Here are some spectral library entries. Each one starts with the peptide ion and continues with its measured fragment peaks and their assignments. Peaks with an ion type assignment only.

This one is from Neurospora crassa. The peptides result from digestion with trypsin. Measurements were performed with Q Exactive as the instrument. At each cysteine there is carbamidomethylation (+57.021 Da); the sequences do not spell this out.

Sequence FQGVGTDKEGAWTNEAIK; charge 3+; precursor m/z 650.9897
102.0560 ; intensité 0.030 = E immonium
120.0810 ; intensité 1.000 = F immonium
129.1030 ; intensité 0.439 = y1-H2O+
130.0870 ; intensité 0.117 = y1-NH3+
147.1130 ; intensité 0.181 = y1+
157.0980 ; intensité 0.053 = int. GV
158.0930 ; intensité 0.016 = int. QG-CO
159.0920 ; intensité 0.100 = W immonium
186.0890 ; intensité 0.017 = int. QG
201.0870 ; intensité 0.016 = int. EA
216.0990 ; intensité 0.041 = int. TN
244.1300 ; intensité 0.059 = int. DK
259.1080 ; intensité 0.088 = b2-NH3+
260.1970 ; intensité 0.083 = y2+
276.1350 ; intensité 0.126 = b2+
315.1320 ; intensité 0.017 = int. NEA
316.1300 ; intensité 0.019 = b3-NH3+
331.2330 ; intensité 0.053 = y3+
333.1560 ; intensité 0.097 = b3+
345.1420 ; intensité 0.017 = int. TNE
416.1800 ; intensité 0.016 = int. TNEA
460.2790 ; intensité 0.017 = y4+
574.3220 ; intensité 0.018 = y5+
675.3710 ; intensité 0.070 = y6+
687.3230 ; intensité 0.019 = b7-H2O+
838.4130 ; intensité 0.051 = y16++
861.4480 ; intensité 0.054 = y7+
932.4910 ; intensité 0.031 = y8+
989.5120 ; intensité 0.089 = y9+
1118.5430 ; intensité 0.049 = y10+
Assignment confidence: 0.99

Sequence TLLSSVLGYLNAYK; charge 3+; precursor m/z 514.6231
129.1030 ; intensité 0.369 = y1-H2O+
130.0860 ; intensité 0.176 = y1-NH3+
136.0760 ; intensité 1.000 = Y immonium
147.1130 ; intensité 0.228 = y1+
187.1450 ; intensité 0.839 = a2+
197.1290 ; intensité 0.067 = b2-H2O+
215.1400 ; intensité 0.406 = b2+
299.1710 ; intensité 0.150 = int. LNA
310.1760 ; intensité 0.237 = y2+
310.2120 ; intensité 0.057 = b3-H2O+
328.2230 ; intensité 0.130 = b3+
381.2140 ; intensité 0.207 = y3+
478.2320 ; intensité 0.057 = y4-NH3+
484.2750 ; intensité 0.057 = b5-H2O+
495.2570 ; intensité 0.233 = y4+
583.3420 ; intensité 0.057 = b6-H2O+
608.3420 ; intensité 0.254 = y5+
828.4290 ; intensité 0.473 = y7+
Assignment confidence: 0.99